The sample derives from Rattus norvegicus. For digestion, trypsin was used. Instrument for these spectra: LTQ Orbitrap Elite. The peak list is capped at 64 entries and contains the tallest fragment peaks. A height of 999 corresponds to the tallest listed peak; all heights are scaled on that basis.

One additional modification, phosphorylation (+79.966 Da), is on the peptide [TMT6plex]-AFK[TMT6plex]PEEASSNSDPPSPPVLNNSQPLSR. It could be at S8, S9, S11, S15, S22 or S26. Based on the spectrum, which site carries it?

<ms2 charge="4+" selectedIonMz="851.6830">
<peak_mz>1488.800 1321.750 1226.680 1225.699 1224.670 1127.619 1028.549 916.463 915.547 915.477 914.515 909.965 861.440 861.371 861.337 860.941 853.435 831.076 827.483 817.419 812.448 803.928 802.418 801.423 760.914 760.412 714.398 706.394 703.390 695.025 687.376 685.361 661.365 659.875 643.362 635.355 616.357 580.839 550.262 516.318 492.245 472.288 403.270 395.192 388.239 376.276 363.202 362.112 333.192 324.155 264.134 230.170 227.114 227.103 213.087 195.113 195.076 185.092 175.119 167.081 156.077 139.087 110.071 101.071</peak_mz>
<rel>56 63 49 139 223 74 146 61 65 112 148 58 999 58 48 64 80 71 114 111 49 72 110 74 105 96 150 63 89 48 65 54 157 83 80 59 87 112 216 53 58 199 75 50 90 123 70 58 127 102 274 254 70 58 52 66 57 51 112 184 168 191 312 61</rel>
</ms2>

The modified site is S15, giving [TMT6plex]-AFK[TMT6plex]PEEASSNSDPPS[Phospho]PPVLNNSQPLSR. S15 accounts for b11²⁺ at 803.928, b12²⁺ at 861.440 and b13²⁺ at 909.965, which S11 cannot do. Modification at S15 explains b9²⁺ at 703.390, b10²⁺ at 760.412 and b12²⁺ at 861.440; modification at S9 does not. When tested against b9²⁺ at 703.390, b10²⁺ at 760.412 and b12²⁺ at 861.440, the placement at S15 holds and the placement at S8 does not.

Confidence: confident, 99%
Identified fragments:
101.071 → immonium Q
175.119 → y1
230.170 → cleaved tag
362.112 → int. PPS[Phospho]
403.270 → b3²⁺
472.288 → y4
516.318 → b5²⁺
580.839 → b6²⁺
616.357 → b7²⁺
635.355 → int. PPVLNN
659.875 → b8²⁺
661.365 → y12²⁺
687.376 → y6
703.390 → b9²⁺
760.412 → b10²⁺
760.914 → b10²⁺ M+1
801.423 → y7
803.928 → b11²⁺
861.440 → b12²⁺
909.965 → b13²⁺
1028.549 → y9
1127.619 → y10
1224.670 → y11